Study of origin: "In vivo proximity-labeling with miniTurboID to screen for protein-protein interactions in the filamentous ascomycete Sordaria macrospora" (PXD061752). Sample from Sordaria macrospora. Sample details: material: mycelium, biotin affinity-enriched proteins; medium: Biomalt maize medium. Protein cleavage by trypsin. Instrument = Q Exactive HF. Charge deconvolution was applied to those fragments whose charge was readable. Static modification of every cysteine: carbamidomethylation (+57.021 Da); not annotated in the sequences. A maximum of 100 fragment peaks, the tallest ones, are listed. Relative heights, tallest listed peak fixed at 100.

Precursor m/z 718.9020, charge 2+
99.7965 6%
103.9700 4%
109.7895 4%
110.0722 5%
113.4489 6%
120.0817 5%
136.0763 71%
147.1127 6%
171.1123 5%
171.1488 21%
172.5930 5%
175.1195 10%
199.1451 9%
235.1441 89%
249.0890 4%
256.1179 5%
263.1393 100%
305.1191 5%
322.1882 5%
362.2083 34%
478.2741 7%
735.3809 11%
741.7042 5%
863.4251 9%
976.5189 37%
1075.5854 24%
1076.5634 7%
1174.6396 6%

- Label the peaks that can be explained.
  y1 +R: 175.12
y2 +F: 322.19
y4 +GV: 478.27
y6 +QE: 735.38
y7 +Q: 863.43
y8 +L: 976.52
y9 +V: 1075.59
y10 +V: 1174.64
b2 +YV: 263.14
b3 +V: 362.21
a2: 235.14
int(VV-CO): 171.15
int(VV): 199.15
imm(F): 120.08
imm(Y): 136.08

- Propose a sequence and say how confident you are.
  {"YVVVLQQEGVFR": "99%"}

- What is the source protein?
  phosphoinositide 5-phosphatase (SMACR_04575, A0A8S9A3I8), residues 493 to 504.

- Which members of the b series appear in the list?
  b2 and b3.

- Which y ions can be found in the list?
  y1, y2, y4, y6, y7, y8, y9 and y10.

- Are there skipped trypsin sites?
  Zero missed sites.